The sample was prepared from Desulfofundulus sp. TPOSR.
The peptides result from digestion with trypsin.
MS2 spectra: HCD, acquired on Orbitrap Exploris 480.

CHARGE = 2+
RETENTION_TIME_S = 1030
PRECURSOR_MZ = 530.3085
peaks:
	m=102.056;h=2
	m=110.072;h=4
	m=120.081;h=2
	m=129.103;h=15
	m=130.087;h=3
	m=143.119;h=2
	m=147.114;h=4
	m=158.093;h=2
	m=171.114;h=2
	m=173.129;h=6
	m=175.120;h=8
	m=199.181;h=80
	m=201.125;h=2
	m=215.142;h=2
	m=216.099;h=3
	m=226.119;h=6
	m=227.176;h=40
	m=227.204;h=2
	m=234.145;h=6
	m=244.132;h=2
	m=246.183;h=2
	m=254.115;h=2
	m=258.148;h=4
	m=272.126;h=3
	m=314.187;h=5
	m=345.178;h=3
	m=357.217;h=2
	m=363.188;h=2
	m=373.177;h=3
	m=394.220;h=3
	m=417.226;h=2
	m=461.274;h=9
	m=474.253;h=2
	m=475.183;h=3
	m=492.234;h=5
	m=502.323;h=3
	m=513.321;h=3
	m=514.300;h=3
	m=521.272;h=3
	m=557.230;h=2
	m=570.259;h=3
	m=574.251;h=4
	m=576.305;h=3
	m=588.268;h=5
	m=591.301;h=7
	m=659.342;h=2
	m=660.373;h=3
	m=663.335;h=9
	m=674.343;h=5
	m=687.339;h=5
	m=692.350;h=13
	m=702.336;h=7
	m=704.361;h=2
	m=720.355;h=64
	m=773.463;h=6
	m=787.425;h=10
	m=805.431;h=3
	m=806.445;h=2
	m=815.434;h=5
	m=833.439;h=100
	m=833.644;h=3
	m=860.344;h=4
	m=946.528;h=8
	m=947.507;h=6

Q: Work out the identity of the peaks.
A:
- 147.114: y1 +K
- 246.183: y2 +V
- 461.274: y4 +SQ
- 576.305: y5 +D
- 663.335: y6 +S
- 720.355: y7 +G
- 833.439: y8 +I
- 417.226: y8 2+
- 946.528: y9 +I
- 227.176: b2 +II
- 129.103: y1-H2O
- 130.087: y1-NH3
- 357.217: y3-NH3
- 702.336: y7-H2O
- 815.434: y8-H2O
- 199.181: a2
- 143.119: int(IG-CO)
- 171.114: int(IG)
- 216.099: int(SQ)
- 258.148: int(IGS)

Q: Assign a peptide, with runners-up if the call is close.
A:
* IIIGSDSQVK | 99%